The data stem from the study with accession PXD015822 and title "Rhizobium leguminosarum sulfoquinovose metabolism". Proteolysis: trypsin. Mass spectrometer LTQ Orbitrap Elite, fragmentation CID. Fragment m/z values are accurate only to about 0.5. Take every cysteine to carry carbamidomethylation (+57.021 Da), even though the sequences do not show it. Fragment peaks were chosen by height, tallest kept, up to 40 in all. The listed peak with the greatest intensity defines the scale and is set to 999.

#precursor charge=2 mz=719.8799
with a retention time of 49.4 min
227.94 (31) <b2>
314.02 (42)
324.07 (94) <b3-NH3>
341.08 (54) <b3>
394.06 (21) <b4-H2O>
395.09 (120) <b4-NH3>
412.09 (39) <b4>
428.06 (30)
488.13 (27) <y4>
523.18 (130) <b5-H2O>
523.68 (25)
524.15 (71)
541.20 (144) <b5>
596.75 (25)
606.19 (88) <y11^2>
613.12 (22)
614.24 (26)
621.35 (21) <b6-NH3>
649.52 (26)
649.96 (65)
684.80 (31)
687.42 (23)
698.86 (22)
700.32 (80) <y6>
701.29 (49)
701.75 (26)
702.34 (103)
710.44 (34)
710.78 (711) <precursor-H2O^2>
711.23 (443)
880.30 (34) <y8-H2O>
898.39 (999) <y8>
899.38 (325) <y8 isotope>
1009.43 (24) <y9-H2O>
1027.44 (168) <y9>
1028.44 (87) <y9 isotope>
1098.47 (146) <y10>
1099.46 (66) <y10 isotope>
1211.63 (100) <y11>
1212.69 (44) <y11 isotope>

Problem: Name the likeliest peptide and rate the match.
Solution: QVLAEPTPDLAER - 99%

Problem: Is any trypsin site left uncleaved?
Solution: No missed sites.

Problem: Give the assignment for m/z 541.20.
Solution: The ion b5 accounts for m/z 541.20: the first 5 residues (QVLAE), charge 1+.

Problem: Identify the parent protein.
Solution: RNA-binding protein (A4A59_31000, A0A154IAP6, Rhizobium leguminosarum), residues 460 to 472 (other genes whose proteins hold it: 21).

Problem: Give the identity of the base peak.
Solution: m/z 898.39 is y8: the last 8 residues (PTPDLAER), charge 1+.